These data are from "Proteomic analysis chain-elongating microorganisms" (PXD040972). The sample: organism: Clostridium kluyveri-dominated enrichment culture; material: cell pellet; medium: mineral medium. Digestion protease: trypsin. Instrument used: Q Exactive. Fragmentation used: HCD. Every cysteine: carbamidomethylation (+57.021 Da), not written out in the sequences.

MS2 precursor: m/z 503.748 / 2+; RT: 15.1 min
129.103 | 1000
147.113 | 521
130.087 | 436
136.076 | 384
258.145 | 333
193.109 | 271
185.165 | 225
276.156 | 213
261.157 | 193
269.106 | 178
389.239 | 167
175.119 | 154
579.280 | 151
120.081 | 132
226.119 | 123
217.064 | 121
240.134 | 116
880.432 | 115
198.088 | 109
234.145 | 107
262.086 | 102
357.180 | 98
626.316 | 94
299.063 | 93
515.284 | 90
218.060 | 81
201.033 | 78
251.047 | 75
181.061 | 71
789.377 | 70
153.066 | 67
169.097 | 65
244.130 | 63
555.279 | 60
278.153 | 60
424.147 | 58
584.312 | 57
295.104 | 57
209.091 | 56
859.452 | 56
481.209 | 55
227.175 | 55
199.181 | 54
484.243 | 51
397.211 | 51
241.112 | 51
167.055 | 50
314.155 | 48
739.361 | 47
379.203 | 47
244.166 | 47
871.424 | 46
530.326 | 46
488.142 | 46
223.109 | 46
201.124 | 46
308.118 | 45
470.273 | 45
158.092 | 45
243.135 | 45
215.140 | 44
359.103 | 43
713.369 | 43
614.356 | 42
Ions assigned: 129.103 y1-H2O+ | 130.087 y1-NH3+ | 147.113 y1+ | 198.088 b2-CH4SO+ | 258.145 y2-H2O+ | 262.086 b2+ | 276.156 y2+ | 357.180 internal-NEL | 359.103 b3-NH3+ | 389.239 y3+ | 488.142 b4-NH3+ | 859.452 y7+
Hits:
#1 M[Oxidation]NNELIEK [near certain, 99%]
Monoisotopic mass: 1005.4801 Da | Share of listed intensity explained: 41% | Neutral mass: 1005.481 Da | Order taken from the database: N3-L5